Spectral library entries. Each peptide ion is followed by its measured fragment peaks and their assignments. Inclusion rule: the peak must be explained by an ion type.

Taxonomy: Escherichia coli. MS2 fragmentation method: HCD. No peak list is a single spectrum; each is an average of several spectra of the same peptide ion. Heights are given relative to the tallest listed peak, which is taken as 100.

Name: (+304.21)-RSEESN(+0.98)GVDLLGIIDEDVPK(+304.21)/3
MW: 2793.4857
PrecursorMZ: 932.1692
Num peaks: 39
157.099 3 internal GV
229.119 5 internal DL
259.095 27 internal EE
274.690 5 y(2)^2+
305.211 8 whole tag
360.105 4 internal DED
451.319 22 y(1)
461.312 3 b(1)
473.193 4 internal IDED
504.751 33 b(6)^2+
533.264 6 b(7)^2+
548.372 76 y(2)
574.274 3 b(8)-NH3^2+
582.800 5 b(8)^2+
631.305 6 b(9)-H2O^2+
640.310 100 b(9)^2+
647.440 10 y(3)
687.848 3 b(10)-H2O^2+
696.853 36 b(10)^2+
753.394 13 b(11)^2+
762.467 4 y(4)
772.896 3 b(12)-H2O^2+
773.401 3 b(12)-NH3^2+
781.906 37 b(12)^2+
806.434 4 b(4)
838.450 5 b(13)^2+
891.513 4 y(5)
893.461 3 b(5)
952.510 4 b(15)^2+
1006.541 12 y(6)
1008.495 18 b(6)
1065.511 4 b(7)
1074.532 3 b(17)^2+
1119.619 7 y(7)
1262.578 3 b(9)-NH3
1279.621 15 b(9)
1289.731 5 y(9)
1392.705 6 b(10)
1562.799 9 b(12)
Confidence: 99%

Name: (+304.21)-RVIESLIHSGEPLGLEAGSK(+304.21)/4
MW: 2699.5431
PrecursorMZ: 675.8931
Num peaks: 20
102.056 31 immonium E
110.072 79 immonium H
268.167 7 internal PLG
305.212 27 whole tag
451.319 100 y(1)
501.816 7 b(6)^2+
509.295 22 b(11)^3+
538.352 9 y(2)
541.648 13 b(12)^3+
558.359 5 b(7)^2+
595.376 17 y(3)
598.348 5 b(14)^3+
626.888 6 b(8)^2+
666.415 13 y(4)
670.405 5 b(9)^2+
754.419 5 b(11)-H2O^2+
763.437 21 b(11)^2+
795.457 5 y(5)
897.024 10 b(14)^2+
1115.716 9 b(7)
Confidence: 99%

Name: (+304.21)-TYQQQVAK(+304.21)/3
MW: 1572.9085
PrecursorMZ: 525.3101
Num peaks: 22
101.072 90 immonium Q
136.077 100 immonium Y
305.212 19 whole tag
378.264 3 a(1)
406.261 74 b(1)
420.191 3 internal YQQ
451.319 56 y(1)
522.357 99 y(2)
541.331 17 a(2)
551.316 17 b(2)-H2O
569.326 60 b(2)
621.427 32 y(3)
669.391 10 a(3)
679.374 3 b(3)-H2O
697.386 53 b(3)
732.461 7 y(4)-NH3
749.487 6 y(4)
797.454 5 a(4)
825.445 24 b(4)
925.508 3 a(5)
936.475 3 b(5)-NH3
953.503 15 b(5)
Confidence: 99%

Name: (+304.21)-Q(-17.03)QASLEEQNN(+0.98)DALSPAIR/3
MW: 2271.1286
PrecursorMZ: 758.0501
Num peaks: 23
101.072 45 immonium Q
102.056 38 immonium E
158.093 16 y(1)-NH3
175.120 100 y(1)
305.212 60 whole tag
439.271 8 y(4)-NH3
456.297 49 y(4)
526.303 7 b(2)-H2O
543.328 67 y(5)
656.414 35 y(6)
702.372 21 b(4)
727.453 66 y(7)
787.459 18 a(5)
815.458 29 b(5)
842.472 36 y(8)
916.503 7 a(6)
944.504 57 b(6)
957.505 27 y(9)
958.496 13 y(9) isotope
1055.524 16 b(7)-H2O
1071.552 25 y(10)
1072.537 17 y(10) isotope
1073.550 43 b(7)
Confidence: 95%

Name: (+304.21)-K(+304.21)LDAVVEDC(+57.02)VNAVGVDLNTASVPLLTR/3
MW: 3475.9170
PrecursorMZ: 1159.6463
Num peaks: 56
129.104 10 internal VG-CO
133.044 15 immonium C(cam)
157.099 17 internal VG
158.094 6 y(1)-NH3
169.135 5 internal VP-CO
171.114 13 internal AV
175.121 47 y(1)
183.151 15 internal PL-CO
186.089 8 internal NA
197.130 6 internal VP
211.146 14 internal PL
216.100 7 internal NT
228.137 9 internal LN
272.127 7 internal GVD
276.066 5 internal DC(+57.02)
276.169 10 y(2)
285.159 14 internal VNA
305.211 29 whole tag
324.229 9 internal PLL
369.259 10 b(1)^2+
389.253 5 y(3)
425.803 6 b(2)^2+
483.316 65 b(3)^2+
518.836 47 b(4)^2+
568.372 59 b(5)^2+
582.366 17 y(5)-NH3
599.393 81 y(5)
617.903 37 b(6)^2+
682.426 35 b(7)^2+
698.461 13 y(6)
737.516 22 b(1)
739.943 73 b(8)^2+
785.491 22 y(7)
819.955 44 b(9)^2+
856.525 26 y(8)
869.487 22 b(10)^2+
926.514 68 b(11)^2+
957.581 21 y(9)
962.033 48 b(12)^2+
965.632 29 b(3)
966.620 14 b(3) isotope
1036.654 13 b(4)
1054.588 6 y(10)-NH3
1071.627 36 y(10)
1135.737 23 b(5)
1184.711 42 y(11)
1234.789 16 b(6)
1299.745 53 y(12)
1363.815 10 b(7)
1398.774 15 y(13)
1438.785 10 y(14)-NH3
1455.828 100 y(14)
1478.848 16 b(8)
1554.904 27 y(15)
1625.896 15 y(16)
1739.942 15 y(17)
Confidence: 99%

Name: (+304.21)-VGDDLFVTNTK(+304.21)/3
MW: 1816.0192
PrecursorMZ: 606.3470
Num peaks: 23
305.210 31 whole tag
324.702 9 y(3)-H2O^2+
325.194 6 y(3)-NH3^2+
375.718 6 y(4)-NH3^2+
404.279 32 b(1)
451.316 70 y(1)
461.299 8 b(2)
534.354 7 y(2)-H2O
552.364 26 y(2)
576.322 14 b(3)
648.390 5 y(3)-H2O
649.377 9 y(3)-NH3
666.407 18 y(3)
691.355 100 b(4)
749.443 5 y(4)-H2O
750.433 15 y(4)-NH3
767.458 24 y(4)
776.448 8 a(5)
804.439 78 b(5)
866.511 6 y(5)
923.513 14 a(6)
951.509 53 b(6)
1050.568 6 b(7)
Confidence: 99%